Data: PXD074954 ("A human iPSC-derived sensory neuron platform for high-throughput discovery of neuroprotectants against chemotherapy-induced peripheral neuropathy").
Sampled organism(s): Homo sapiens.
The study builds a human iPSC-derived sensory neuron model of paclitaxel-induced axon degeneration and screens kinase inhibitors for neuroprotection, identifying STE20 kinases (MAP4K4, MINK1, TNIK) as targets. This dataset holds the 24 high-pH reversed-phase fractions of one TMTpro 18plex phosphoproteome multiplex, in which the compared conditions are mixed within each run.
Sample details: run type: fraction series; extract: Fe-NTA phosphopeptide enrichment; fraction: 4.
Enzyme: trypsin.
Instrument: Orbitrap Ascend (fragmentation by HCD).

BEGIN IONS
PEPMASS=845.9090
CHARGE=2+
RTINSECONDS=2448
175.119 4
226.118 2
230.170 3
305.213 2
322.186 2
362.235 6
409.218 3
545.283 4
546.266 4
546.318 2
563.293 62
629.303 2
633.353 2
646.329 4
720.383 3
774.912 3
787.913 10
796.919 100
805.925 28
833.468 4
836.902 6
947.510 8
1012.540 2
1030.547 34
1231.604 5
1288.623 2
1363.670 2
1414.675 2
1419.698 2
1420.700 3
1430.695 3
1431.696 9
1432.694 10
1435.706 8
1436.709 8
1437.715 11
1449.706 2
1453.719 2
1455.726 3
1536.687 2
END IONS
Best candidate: [TMTpro]-GPSSSLNT[Phospho]PGSFR
Assignment confidence: 0.99
Formula: C63[13C]7H113N18[15N]2O26P; Intensity explained: 68%; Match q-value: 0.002; From protein: Nuclear distribution protein nudE homolog 1 (NDE1, Q9NXR1); Protein positions: 221-233; Taxon: Homo sapiens
Peak annotations:
mz,ion
175.119,y1
305.213,cleaved tag
322.186,y2
362.235,b1
409.218,y3
545.283,y5-H2O
546.266,y5-NH3
546.318,b3
563.293,y5
633.353,b4
646.329,y6-H3PO4
720.383,b5
796.919,prec-H3PO4(2+)
833.468,b6
836.902,prec-H2O(2+)
947.510,b7
1030.547,b8-H3PO4
1231.604,y12-H3PO4